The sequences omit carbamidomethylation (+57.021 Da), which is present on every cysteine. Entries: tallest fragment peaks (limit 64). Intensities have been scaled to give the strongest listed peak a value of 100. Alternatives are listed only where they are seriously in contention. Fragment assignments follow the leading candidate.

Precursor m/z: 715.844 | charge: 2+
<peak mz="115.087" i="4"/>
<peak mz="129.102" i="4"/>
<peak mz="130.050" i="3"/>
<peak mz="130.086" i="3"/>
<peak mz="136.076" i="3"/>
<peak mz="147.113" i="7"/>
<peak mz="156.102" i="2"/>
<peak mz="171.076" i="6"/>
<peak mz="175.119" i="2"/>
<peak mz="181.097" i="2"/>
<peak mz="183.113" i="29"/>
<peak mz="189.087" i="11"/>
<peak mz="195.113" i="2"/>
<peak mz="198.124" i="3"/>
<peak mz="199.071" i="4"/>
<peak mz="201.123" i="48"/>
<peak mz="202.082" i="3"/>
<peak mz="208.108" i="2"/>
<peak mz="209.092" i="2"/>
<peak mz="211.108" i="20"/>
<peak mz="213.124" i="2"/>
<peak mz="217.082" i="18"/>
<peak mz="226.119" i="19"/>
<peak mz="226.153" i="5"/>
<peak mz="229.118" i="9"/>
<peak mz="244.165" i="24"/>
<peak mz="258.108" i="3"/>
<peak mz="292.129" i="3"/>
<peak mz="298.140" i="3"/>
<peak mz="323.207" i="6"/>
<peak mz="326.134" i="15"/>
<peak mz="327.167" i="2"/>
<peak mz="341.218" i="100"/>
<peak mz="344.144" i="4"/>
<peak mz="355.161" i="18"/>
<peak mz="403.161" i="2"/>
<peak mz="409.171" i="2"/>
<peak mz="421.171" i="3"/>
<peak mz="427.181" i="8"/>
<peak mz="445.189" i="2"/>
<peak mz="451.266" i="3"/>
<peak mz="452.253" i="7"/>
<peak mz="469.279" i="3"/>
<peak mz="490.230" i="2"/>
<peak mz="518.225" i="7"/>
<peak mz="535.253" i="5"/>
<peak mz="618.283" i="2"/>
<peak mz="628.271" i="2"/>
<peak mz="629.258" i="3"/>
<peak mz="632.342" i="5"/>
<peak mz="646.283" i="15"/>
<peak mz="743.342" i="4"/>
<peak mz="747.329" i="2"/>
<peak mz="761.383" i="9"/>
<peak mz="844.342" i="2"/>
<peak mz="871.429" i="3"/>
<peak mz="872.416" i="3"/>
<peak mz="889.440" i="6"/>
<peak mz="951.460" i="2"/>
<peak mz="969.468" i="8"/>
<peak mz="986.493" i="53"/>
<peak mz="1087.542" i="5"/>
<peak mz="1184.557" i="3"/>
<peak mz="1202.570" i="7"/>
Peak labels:
y1-H2O 129.102
y1-NH3 130.086
imm Y 136.076
y1 147.113
internal DT-CO 189.087
internal PP 195.113
internal PQ-CO 198.124
internal DT-H2O 199.071
a2 201.123
b2-H2O 211.108
internal DT 217.082
internal PQ 226.119
y2-H2O 226.153
b2 229.118
y2 244.165
internal QE 258.108
internal YQ 292.129
y3-H2O 323.207
b3-H2O 326.134
internal TPQ 327.167
y3 341.218
b3 344.144
internal PQE 355.161
internal QEY-H2O 403.161
internal QEY 421.171
b4-H2O 427.181
b4 445.189
y4-H2O 451.266
y4-NH3 452.253
y4 469.279
internal PQEY 518.225
y5 632.342
internal PQEYQ 646.283
y6 761.383
y7-H2O 871.429
y7-NH3 872.416
y7 889.440
y8-NH3 969.468
y8 986.493
y9 1087.542
y10-H2O 1184.557
y10 1202.570
Putative peptide: EVDTPQEYQPPK, probability 99%
PTMs: none | Chemical formula: C63H95N15O23 | Monoisotopic mass: 1429.6725 Da | Intensity explained: 85% | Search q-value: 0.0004 | Protein: Extended synaptotagmin-1 isoform X1 (LOC118262409, A0A9R0EFH1)

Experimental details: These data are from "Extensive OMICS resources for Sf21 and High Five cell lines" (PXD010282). The study's record names Spodoptera frugiperda and Trichoplusia ni. The sample: strain: Sf21; material: cells; extract: tryptic peptides, high pH reversed-phase prefractionated; method: MaxQuant Andromeda peak list, HCD FTMS. Enzymatic digestion was performed using trypsin. Fragment peaks have been charge-reduced to 1+ wherever their charge could be determined.